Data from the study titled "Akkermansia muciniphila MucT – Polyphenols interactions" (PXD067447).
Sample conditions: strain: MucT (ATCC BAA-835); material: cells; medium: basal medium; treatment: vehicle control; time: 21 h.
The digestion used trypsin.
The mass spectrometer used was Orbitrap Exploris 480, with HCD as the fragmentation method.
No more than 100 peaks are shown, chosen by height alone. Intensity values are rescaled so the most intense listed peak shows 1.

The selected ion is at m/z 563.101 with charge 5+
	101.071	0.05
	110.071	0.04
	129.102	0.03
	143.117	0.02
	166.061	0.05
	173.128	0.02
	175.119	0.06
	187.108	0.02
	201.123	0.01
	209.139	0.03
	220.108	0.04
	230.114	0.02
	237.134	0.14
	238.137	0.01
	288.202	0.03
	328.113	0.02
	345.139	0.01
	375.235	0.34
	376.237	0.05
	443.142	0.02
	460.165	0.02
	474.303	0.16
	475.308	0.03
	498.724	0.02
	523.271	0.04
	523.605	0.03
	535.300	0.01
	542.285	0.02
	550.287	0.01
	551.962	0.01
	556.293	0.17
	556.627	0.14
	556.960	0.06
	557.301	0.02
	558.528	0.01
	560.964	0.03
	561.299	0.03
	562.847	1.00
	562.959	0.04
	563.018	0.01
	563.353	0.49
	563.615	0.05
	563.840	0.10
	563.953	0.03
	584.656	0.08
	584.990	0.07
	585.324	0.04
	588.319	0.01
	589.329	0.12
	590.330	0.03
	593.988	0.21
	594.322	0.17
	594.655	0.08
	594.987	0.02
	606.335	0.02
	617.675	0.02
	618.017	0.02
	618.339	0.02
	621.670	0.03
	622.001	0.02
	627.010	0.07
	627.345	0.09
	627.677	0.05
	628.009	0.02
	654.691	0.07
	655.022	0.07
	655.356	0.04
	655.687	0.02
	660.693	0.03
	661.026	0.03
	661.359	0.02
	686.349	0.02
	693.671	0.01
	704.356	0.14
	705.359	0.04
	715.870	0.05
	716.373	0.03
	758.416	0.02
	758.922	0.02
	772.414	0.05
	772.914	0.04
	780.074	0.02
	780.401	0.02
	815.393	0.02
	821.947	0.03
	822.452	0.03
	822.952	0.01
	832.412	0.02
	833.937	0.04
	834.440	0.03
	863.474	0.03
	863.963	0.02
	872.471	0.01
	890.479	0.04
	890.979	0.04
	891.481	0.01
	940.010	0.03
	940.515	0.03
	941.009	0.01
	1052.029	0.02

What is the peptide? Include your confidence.
VHGGALALTHKSLHEDIVTQDDVSIR [0.99]

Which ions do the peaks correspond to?
375.24 -> y3 | 593.99 -> b17^3+ | 594.32 -> b17^3+ isotope | 556.29 -> b16^3+ | 474.30 -> y4 | 704.36 -> y6 | 556.63 -> b16^3+ isotope | 237.13 -> b2 | 589.33 -> y5 | 627.35 -> b18^3+ isotope | 594.66 -> b17^3+ 2nd isotope | 627.01 -> b18^3+ | 556.96 -> b16^3+ 2nd isotope | 175.12 -> y1 | 376.24 -> y3 isotope | 101.07 -> imm. Q | 627.68 -> b18^3+ 2nd isotope | 110.07 -> imm. H | 705.36 -> y6 isotope | 890.48 -> b17^2+ | 833.94 -> b16^2+ | 890.98 -> b17^2+ isotope | 475.31 -> y4 isotope | 590.33 -> y5 isotope | 661.03 -> b19^3+ isotope | 940.52 -> b18^2+ isotope | 660.69 -> b19^3+ | 834.44 -> b16^2+ isotope | 940.01 -> b18^2+ | 288.20 -> y2 | 209.14 -> a2 | 606.34 -> b7 | 594.99 -> b17^3+ 3rd isotope | 815.39 -> y7-17 | 628.01 -> b18^3+ 3rd isotope | 230.11 -> TQ internal | 187.11 -> VS internal | 661.36 -> b19^3+ 2nd isotope | 686.35 -> y6-18 | 173.13 -> SL-28 internal | 460.17 -> TQDD internal | 832.41 -> y7 | 891.48 -> b17^2+ 2nd isotope | 535.30 -> b6 | 201.12 -> SL internal | 238.14 -> b2 isotope | 941.01 -> b18^2+ 2nd isotope | 345.14 -> TQD internal

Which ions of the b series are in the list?
b2, b6, b7, b16, b17, b18 and b19.

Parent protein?
Transcriptional regulator, DeoR family (Amuc_0468, B2UNT6), residues 53 to 78.

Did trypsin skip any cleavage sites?
Uncut after K11; total 1.

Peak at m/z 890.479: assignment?
m/z 890.479 is labelled b17^2+, which refers to the first 17 residues (VHGGALALTHKSLHEDI), charge 2+.